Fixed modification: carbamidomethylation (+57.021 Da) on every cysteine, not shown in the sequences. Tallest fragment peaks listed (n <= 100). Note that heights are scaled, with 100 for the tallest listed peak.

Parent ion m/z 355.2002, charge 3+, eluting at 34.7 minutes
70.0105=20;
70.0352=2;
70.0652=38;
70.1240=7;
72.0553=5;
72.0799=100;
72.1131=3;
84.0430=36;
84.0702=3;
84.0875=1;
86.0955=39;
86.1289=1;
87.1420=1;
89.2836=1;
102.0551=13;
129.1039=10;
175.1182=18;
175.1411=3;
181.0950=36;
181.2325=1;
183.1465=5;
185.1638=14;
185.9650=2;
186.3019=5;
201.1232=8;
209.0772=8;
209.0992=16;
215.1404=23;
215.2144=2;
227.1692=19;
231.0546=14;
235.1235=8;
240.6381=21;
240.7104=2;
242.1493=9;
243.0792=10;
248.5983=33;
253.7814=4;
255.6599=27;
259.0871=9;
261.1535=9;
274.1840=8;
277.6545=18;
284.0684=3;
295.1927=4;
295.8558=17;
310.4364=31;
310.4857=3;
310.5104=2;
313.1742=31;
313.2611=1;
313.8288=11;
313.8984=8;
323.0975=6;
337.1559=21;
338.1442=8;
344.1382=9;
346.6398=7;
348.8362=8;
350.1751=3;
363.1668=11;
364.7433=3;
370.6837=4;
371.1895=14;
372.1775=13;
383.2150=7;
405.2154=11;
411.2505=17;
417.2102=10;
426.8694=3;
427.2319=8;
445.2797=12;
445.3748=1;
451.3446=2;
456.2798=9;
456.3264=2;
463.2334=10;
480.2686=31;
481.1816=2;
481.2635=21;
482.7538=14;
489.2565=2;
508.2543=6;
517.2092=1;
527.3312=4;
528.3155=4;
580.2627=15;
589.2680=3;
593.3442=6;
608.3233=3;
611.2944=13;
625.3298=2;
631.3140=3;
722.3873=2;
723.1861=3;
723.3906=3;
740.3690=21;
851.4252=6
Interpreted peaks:
* 70.0652 = Imm-P
* 72.0799 = Imm-V
* 84.0430 = Imm-E-H2O
* 86.0955 = Imm-L/I
* 102.0551 = Imm-E
* 175.1182 = y1
* 185.1638 = a2
* 240.6381 = y4++
* 372.1775 = internal LEE
* 383.2150 = y3
* 417.2102 = y7-H2O++
* 463.2334 = y4-NH3
* 480.2686 = y4
* 593.3442 = y5
* 722.3873 = y6
* 851.4252 = y7
Matches:
- VLEEIPHAR, probability 98%
Modifications: none; Chemical formula: C47H78N14O14; Theoretical neutral mass: 1062.5822 Da; Bond coverage: 6 of 8; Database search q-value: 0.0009; Source protein: Transcription elongation factor Spt5 (nusG, I3R2E1); Position in protein: 54-62; Residues the ladder does not order: V1-L2, H7-A8

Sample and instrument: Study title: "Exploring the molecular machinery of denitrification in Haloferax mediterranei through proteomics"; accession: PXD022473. This one is from Haloferax mediterranei ATCC 33500. The sample: strain: R-4 (ATCC 33500); material: membrane fraction (detergent micelles); genotype: wild type; treatment: anaerobic with 50 mM nitrate (denitrifying); time: 6 days anaerobic incubation; medium: 20% salt water with 0.5% yeast extract; extract: Triton X-100 solubilised membrane proteins; method: reversed-phase peptide LC, positive ESI QTOF, Auto MS/MS. The protein sample was treated with trypsin for digestion. Fragmentation | CID.